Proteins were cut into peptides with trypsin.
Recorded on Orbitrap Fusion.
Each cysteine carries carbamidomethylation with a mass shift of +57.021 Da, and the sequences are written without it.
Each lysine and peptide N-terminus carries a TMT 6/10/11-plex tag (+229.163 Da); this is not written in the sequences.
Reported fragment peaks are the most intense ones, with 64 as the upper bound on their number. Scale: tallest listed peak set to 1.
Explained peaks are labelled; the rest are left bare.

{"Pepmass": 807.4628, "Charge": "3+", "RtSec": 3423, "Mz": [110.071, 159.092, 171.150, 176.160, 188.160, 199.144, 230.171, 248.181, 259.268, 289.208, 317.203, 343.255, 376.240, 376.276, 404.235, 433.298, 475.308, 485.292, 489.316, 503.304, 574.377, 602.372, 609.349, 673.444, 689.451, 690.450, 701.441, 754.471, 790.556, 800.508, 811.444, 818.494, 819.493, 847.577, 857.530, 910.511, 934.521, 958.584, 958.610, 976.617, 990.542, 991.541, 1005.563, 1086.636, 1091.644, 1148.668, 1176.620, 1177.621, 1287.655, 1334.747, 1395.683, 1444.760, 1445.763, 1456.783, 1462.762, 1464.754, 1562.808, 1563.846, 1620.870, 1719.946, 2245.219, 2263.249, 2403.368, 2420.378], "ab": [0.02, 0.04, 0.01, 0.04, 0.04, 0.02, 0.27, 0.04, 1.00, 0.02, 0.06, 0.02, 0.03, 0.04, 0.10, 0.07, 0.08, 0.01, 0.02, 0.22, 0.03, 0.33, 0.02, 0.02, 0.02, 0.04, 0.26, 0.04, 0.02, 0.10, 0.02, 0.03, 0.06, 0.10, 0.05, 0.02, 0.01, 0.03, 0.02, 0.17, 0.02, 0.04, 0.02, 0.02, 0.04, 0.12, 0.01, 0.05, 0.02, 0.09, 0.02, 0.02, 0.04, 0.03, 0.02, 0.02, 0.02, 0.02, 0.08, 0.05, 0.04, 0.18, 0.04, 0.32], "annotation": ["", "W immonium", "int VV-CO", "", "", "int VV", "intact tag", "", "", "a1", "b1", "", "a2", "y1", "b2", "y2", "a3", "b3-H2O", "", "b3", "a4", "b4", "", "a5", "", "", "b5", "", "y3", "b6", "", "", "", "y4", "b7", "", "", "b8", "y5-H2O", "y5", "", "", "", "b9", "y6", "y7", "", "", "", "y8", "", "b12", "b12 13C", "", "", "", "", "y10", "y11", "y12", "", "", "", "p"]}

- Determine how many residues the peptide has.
  17 residues long.

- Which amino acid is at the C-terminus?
  Lysine (K).

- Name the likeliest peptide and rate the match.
  * SSVVVVGTQWGDEGKGK, 0.99

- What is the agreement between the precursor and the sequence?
  The calculated m/z comes out at 807.4633, for an error of -0.6 ppm.

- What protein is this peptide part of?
  Adenylosuccinate synthetase (purA, P29726), residues 2 to 18.